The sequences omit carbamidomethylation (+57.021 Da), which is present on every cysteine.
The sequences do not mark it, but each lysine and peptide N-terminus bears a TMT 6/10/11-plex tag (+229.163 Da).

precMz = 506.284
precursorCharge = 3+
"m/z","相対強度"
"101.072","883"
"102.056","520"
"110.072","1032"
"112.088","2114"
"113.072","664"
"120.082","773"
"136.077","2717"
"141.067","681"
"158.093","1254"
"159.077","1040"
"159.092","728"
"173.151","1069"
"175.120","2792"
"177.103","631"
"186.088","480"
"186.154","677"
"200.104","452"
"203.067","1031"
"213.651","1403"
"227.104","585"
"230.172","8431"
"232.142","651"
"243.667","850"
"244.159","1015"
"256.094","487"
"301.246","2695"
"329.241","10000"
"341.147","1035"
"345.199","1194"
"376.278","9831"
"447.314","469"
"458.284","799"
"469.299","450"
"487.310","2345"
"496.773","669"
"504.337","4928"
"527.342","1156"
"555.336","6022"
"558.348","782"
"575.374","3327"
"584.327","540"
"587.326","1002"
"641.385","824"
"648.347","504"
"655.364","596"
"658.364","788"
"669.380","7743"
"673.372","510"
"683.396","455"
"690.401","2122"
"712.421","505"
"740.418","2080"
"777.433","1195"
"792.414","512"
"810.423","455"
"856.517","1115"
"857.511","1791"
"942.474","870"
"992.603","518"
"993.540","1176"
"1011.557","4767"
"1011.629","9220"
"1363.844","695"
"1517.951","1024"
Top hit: VPENASDAQK
Reliability: confident, 99%
Not ruled out: none
Modifications: only the fixed ones | Formula: C59[13C]8H111N15[15N]2O22 | Matched intensity: 63% | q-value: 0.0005 | Protein: Chaperone SurA (surA, Q0KEA9) | Location: 239-248 | Stretches of unproven order: P2-E3
Fragment assignments:
ion	m/z
immonium Q	101.07
immonium E	102.06
AS-H2O internal	141.07
NA-CO internal	158.09
AS internal	159.08
NA internal	186.09
AQ internal	200.10
SD internal	203.07
PE internal	227.10
tag ion	230.17
y2-NH3^2+	244.16
a1	301.25
b1	329.24
PEN internal	341.15
y1	376.28
y2-NH3	487.31
y2	504.34
a3	527.34
b3	555.34
y3-NH3	558.35
y3	575.37
a4	641.39
b4	669.38
y4-NH3	673.37
y4	690.40
a5	712.42
b5	740.42
y5	777.43
b6-NH3	810.42
b7	942.47

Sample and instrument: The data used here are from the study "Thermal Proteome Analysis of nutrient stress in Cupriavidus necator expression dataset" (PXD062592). Species of origin: Cupriavidus necator H16. The sample: strain: H16; material: cells. Digestion of the proteins employed trypsin. Recorded on Q Exactive. These are deconvoluted peaks, so an ion of higher charge, the precursor included, can appear at its 1+ m/z.